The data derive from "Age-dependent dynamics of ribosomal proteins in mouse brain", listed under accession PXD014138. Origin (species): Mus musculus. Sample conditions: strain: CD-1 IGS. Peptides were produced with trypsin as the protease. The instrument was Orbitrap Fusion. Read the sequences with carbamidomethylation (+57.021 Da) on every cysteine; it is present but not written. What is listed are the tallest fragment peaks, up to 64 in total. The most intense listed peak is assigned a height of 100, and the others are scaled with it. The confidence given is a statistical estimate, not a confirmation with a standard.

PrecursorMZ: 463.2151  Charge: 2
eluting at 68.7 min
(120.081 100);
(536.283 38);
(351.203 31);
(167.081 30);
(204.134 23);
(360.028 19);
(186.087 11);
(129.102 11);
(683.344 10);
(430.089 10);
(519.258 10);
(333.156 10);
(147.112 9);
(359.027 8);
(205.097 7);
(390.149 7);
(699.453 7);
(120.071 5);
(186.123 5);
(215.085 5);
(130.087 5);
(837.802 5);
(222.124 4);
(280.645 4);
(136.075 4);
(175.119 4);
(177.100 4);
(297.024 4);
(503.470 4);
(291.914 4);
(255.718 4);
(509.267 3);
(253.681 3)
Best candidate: (pyro)-QMFGQFGK
ID confidence: 99%
PTMs: cyclisation to pyroglutamate on the N-terminus
Theoretical neutral mass: 924.4164 Da
Bond coverage: 5 of 7
Observed mass: 924.416 Da
Annotated peaks: F immonium (120.08) | y5 (536.28) | y3 (351.20) | y2 (204.13) | internal-GQ (186.09) | y1-H2O (129.10) | y6 (683.34) | y5-NH3 (519.26) | internal-FGQ (333.16) | y1 (147.11) | internal-FG (205.10) | b3 (390.15) | y2-H2O (186.12) | a2 (215.09) | y1-NH3 (130.09)